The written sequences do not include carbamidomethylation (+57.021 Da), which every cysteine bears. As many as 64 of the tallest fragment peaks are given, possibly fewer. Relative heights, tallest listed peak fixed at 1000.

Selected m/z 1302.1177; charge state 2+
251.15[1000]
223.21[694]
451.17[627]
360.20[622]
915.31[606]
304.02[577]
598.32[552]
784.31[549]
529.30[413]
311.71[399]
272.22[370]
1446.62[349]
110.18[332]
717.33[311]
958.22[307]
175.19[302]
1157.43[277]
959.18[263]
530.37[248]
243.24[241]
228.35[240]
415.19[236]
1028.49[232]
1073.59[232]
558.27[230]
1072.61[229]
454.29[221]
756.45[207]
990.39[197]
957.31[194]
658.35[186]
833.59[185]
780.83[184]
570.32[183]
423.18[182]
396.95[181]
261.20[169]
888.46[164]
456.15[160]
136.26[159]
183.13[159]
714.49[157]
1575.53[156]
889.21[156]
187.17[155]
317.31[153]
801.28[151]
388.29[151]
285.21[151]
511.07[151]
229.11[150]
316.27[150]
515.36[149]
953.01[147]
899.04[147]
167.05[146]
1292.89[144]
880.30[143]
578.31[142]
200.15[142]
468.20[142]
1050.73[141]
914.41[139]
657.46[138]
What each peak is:
* 175.19 = y1
* 223.21 = a2
* 251.15 = b2
* 360.20 = y3
* 423.18 = a4
* 451.17 = b4
* 570.32 = a5
* 598.32 = b5
* 717.33 = y6
* 756.45 = a6
* 784.31 = b6
* 915.31 = b7
* 1028.49 = b8
* 1157.43 = b9
* 1446.62 = y13
Best match: HLAEFWMLEPEVAFADLEDNAR (99%)
Monoisotopic mass: 2602.2162 Da
Precursor error: +1.8 ppm
Observed mass: 2602.221 Da

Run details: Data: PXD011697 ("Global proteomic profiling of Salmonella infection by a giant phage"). In terms of species, the sample is from Salmonella phage SPN3US. The sample: material: cells; medium: M9CA medium with glucose. The protease used was trypsin. Mass spectrometer: Orbitrap Fusion Lumos. Fragment m/z values are accurate only to about 0.5.